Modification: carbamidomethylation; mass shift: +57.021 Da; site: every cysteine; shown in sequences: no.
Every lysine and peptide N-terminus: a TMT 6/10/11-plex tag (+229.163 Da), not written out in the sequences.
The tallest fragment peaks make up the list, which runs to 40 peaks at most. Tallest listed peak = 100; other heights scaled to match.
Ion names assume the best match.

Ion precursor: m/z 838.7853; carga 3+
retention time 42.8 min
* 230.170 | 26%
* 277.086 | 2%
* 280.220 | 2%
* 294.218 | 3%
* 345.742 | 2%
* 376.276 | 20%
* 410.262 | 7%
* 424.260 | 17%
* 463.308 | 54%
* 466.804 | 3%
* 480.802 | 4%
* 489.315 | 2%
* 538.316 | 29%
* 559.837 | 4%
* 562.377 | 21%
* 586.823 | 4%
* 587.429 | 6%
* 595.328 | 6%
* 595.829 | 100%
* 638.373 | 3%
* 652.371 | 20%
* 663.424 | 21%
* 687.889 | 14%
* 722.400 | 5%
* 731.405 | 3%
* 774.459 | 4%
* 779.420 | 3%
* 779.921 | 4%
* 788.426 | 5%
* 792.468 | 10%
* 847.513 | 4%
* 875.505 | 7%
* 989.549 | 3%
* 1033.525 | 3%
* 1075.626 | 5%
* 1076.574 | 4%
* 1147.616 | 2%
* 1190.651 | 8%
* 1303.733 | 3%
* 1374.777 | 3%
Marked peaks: b6++ (595.829), y2 (463.308), b5++ (538.316), tag ion (230.170), y3 (562.377), y4 (663.424), y1 (376.276), b7++ (652.371), b3++ (424.260), b8++ (687.889), y5 (792.468), b6 (1190.651), y6-CH4SO (875.505), b1 (587.429), b9-H2O++ (722.400), b10++ (788.426), b5 (1075.626), b6-H2O++ (586.823), b3 (847.513), y8-CH4SO (1076.574), y5-H2O (774.459), b10-NH3++ (779.921), b4++ (480.802), b1++ (294.218), b7 (1303.733), b9++ (731.405), b10-H2O++ (779.420), b8 (1374.777), y7-CH4SO (989.549), y9-CH4SO (1147.616), M[+15.9949]E internal (277.086)
Peptide candidates:
- KMEIDDLASNM[+15.9949]ETVSK | 99%
PTMs: oxidation on M11; Elemental formula: C98[13C]12H187N22[15N]3O36S2; Calculated mass: 2513.3326 Da; Precursor mass error: +0.6 ppm; Explained intensity: 93%; Backbone bonds with an ion: 14 of 15; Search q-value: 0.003; Precursor neutral mass: 2513.334 Da; Cleavage: one end was not made by the enzyme; Stretches of unproven order: M2-E3

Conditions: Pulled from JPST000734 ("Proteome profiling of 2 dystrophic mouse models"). The sample was taken from Mus musculus. Conditions of this sample: strain: C57BL/6 background; material: tibialis anterior muscle; health: mixed: healthy and Duchenne muscular dystrophy models; time: 16 weeks of age; multiplexed genotypes: wild type, mdx, mdx52 (3 mice each); fraction: IEF fraction 40. Proteolytic enzyme: trypsin. Which instrument and fragmentation? Q Exactive and HCD.